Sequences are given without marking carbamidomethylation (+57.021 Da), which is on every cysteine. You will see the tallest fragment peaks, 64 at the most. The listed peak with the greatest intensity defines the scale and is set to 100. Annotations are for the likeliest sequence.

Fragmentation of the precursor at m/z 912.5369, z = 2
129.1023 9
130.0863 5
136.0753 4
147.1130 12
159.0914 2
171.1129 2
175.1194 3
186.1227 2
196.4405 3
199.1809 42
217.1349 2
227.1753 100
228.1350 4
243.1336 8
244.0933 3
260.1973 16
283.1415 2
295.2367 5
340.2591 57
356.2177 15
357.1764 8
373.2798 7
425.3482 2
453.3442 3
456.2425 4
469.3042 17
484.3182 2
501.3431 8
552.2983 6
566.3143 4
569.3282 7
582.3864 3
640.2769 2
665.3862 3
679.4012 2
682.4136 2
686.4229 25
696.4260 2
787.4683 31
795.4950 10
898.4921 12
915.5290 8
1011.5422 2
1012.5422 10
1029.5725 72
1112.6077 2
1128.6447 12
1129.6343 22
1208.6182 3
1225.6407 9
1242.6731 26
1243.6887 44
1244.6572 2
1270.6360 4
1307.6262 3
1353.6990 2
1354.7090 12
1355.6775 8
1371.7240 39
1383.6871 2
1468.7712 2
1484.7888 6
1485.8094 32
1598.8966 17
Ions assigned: 147.1130 [y1 +K], 260.1973 [y2 +L], 373.2798 [y3 +I], 501.3431 [y4 +Q], 686.4229 [y6 +GQ], 787.4683 [y7 +T], 915.5290 [y8 +Q], 1029.5725 [y9 +N], 1128.6447 [y10 +V], 1242.6731 [y11 +N], 1371.7240 [y12 +E], 1484.7888 [y13 +L], 227.1753 [b2 +IL], 340.2591 [b3 +L], 453.3442 [b4 +L], 582.3864 [b5 +E], 696.4260 [b6 +N], 795.4950 [b7 +V], 129.1023 [y1-H2O], 130.0863 [y1-NH3], 484.3182 [y4-NH3], 898.4921 [y8-NH3], 1011.5422 [y9-H2O], 1012.5422 [y9-NH3], 1225.6407 [y11-NH3], 1353.6990 [y12-H2O], 1354.7090 [y12-NH3], 679.4012 [b6-NH3], 199.1809 [a2], 425.3482 [a4], 243.1336 [int LE], 244.0933 [int EN], 356.2177 [int LLE], 357.1764 [int LEN], 456.2425 [int LENV], 469.3042 [int LLLE]
Top candidate: ILLLENVNQTGQQILK (99%)
Modifications: none
Intensity explained: 76%
Protein: 2-oxoglutarate reductase (SMACR_04507, A0A8S8ZX46)
Location: 59-74
Observed mass: 1823.059 Da

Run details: Derived from Sordaria macrospora. Experimental condition: strain: R19027 (wild type); genotype: wild type; genome: PRJNA391581; material: mycelium; time: 7 days; medium: BMM liquid medium; method: trypsin digestion, pH 8. Proteolytic enzyme: trypsin.